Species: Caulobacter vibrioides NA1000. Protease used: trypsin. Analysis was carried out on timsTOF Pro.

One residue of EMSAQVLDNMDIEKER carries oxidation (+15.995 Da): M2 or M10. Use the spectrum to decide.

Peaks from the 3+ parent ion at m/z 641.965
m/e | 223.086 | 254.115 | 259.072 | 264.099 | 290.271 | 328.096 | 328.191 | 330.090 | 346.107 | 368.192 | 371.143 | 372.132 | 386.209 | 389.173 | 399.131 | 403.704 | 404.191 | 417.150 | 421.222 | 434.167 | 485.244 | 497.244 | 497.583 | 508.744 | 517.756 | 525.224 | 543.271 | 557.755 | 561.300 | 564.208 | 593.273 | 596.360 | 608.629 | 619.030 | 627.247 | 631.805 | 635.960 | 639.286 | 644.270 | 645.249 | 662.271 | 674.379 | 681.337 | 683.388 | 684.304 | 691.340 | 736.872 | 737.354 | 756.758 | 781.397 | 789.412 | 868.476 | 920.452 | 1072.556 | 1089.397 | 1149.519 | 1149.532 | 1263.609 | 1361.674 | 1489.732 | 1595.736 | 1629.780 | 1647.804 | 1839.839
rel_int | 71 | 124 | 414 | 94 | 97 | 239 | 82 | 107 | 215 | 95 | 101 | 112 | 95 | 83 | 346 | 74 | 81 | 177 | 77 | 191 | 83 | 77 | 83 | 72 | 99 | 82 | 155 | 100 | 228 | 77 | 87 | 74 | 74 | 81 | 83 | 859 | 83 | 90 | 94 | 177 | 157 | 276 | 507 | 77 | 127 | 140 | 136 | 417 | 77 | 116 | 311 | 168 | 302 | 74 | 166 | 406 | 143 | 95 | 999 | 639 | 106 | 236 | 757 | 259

Site assignment: M2 (EM(ox)SAQVLDNMDIEKER). The observation of y10++ at 631.805, y11 at 1361.674 and y14 at 1647.804 is consistent with M2 and inconsistent with M10.

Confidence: 99%
Fragment annotation: y4 561.30 | y5 +I 674.38 | y6 +D 789.41 | y7 +M 920.45 | y8++ +N 517.76 | y9 +D 1149.52 | y10++ +L 631.81 | y11 +V 1361.67 | y11++ 681.34 | y12 +Q 1489.73 | y14 +SA 1647.80 | y6-H2O++ 386.21 | y8-H2O++ 508.74 | y14-H2O 1629.78 | b2-H2O 259.07 | b3-H2O 346.11 | b6-H2O 644.27 | b6-NH3 645.25 | parent-H2O+++ 635.96